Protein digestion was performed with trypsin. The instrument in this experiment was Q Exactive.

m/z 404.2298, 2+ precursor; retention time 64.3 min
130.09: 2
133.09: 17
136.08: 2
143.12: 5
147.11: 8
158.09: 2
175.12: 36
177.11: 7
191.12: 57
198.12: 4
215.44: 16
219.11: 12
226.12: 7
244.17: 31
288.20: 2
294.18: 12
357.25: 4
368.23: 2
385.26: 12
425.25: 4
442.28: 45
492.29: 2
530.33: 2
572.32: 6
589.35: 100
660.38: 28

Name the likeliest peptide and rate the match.
1) FAFGPLR (99%)

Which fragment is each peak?
y1-NH3: 158.09
y1: 175.12
a2: 191.12
b2: 219.11
y2: 288.20
y3-NH3: 368.23
y3: 385.26
y4-NH3: 425.25
y4: 442.28
y5-NH3: 572.32
y5: 589.35
y6: 660.38

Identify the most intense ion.
The ion y5 gives the peak at m/z 589.35; it corresponds to the last 5 residues (FGPLR), charge 1+.

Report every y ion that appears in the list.
y1, y2, y3, y4, y5 and y6.